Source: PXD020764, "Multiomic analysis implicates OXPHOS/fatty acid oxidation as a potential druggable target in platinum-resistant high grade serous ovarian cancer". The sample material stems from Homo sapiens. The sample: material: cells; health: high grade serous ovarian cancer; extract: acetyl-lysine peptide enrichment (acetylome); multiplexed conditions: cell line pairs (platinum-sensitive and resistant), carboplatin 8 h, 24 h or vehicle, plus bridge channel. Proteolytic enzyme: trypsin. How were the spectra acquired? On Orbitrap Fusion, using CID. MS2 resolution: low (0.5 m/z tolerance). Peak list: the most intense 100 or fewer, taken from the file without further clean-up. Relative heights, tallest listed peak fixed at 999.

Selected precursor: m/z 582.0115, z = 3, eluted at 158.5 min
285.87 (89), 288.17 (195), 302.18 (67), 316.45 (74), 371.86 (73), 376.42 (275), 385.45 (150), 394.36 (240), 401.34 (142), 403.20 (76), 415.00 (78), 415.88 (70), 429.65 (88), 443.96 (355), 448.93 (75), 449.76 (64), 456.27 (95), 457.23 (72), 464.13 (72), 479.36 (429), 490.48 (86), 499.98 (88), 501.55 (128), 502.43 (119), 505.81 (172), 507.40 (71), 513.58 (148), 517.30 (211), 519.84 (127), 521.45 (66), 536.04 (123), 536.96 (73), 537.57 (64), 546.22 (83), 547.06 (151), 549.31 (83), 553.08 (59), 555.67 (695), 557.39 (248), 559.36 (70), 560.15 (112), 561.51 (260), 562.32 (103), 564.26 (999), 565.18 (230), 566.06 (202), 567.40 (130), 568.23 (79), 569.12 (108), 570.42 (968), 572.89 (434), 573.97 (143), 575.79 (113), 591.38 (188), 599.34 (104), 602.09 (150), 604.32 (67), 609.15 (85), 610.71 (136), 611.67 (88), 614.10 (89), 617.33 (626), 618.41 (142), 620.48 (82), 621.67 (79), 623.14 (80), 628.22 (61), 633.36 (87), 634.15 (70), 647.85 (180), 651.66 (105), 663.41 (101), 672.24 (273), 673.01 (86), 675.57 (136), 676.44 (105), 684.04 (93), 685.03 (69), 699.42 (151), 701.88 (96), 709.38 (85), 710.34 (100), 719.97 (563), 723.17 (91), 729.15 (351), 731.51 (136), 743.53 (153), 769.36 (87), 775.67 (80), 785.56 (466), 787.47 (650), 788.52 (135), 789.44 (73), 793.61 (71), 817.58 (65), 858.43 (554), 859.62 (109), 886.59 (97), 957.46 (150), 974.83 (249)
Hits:
1) (+229.16)-LLTWDVK(+42.01)DTLLR 99%
Modifications: a TMT 6/10/11-plex tag on the N-terminus and acetylation on K7; Molecular formula: C78[13C]4H135N18[15N]O22; Calculated monoisotopic mass: 1743.0134 Da; Error: -0.4 ppm; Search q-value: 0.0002; Taxon: Homo sapiens
Marked peaks: y2 288.17 | y6^2 394.36 | y3 401.34 | y7^2 443.96 | b2 456.27 | b6^2 479.36 | y8^2 501.55 | b3 557.39 | b7^2 564.26 | y5-H2O 599.34 | y5 617.33 | y5 M+1 618.41 | b10-H2O^2 719.97 | b10^2 729.15 | b4 743.53 | b11^2 785.56 | y6 787.47 | y6 M+1 788.52 | b5 858.43 | b5 M+1 859.62 | y7 886.59 | b6 957.46